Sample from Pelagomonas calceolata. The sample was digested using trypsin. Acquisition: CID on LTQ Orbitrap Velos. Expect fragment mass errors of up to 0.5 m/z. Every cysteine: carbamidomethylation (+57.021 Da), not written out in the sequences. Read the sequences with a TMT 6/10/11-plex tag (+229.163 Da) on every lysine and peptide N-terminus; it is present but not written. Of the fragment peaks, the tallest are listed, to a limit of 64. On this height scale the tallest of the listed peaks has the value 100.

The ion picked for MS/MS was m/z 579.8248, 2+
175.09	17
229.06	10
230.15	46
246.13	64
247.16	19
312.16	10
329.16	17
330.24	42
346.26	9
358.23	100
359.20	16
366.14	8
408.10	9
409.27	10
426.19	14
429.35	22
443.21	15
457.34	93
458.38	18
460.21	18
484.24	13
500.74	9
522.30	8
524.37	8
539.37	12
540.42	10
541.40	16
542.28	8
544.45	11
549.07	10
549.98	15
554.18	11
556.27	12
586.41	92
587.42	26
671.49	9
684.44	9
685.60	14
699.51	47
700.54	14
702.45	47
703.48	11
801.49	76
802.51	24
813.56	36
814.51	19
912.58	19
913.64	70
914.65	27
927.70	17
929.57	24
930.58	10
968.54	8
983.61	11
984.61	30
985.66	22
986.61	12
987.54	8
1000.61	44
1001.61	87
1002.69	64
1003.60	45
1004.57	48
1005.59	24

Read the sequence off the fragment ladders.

A precursor at m/z 579.8248 with charge 2+ means a neutral mass of 1157.635 Da.

From a start of water plus a proton (19.018), the y ions read from the C-terminal end:
y1 175.09: +156.07 = R
y3 346.26: +171.17 = a gap, perhaps G + N
y4 460.21: +113.95 = N
y6 702.45: +242.24 = a gap, perhaps E + L/I, or N + Q
y7 801.49: +99.04 = V
From the final y ion to the whole peptide (MH+): 357.15 = Q with the terminal +229.16

b ions read from the N-terminal end; the starting point is a proton (1.007):
b1 358.23: +357.22 = Q with the terminal +229.16
b2 457.34: +99.11 = V
b3 586.41: +129.07 = E
b4 699.51: +113.10 = L/I
b5 813.56: +114.05 = N
b6 927.70: +114.14 = N
b7 984.61: +56.91 = G
The gap from the last b ion to the whole peptide (MH+, less water) is 156.02, which corresponds to R

The matched sequence, QVEINNGR, has a theoretical mass of 1157.636 Da. Note that the steps do not separate L from I.

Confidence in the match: 99%
Fragment matches: b1 358.23 | b2 457.34 | b3 586.41 | y7 801.49 | b4 699.51 | y6 702.45 | a1 330.24 | b5 813.56 | b7 984.61 | b3 iso1 587.42 | y7 iso1 802.51 | b7 iso1 985.66 | a2 429.35 | b5 iso1 814.51 | b2 iso1 458.38 | y4 460.21 | y1 175.09 | b6 927.70 | b1 iso1 359.20 | b4 iso1 700.54 | y6 iso1 703.48 | a4 671.49 | y3 346.26 | y6-H2O 684.44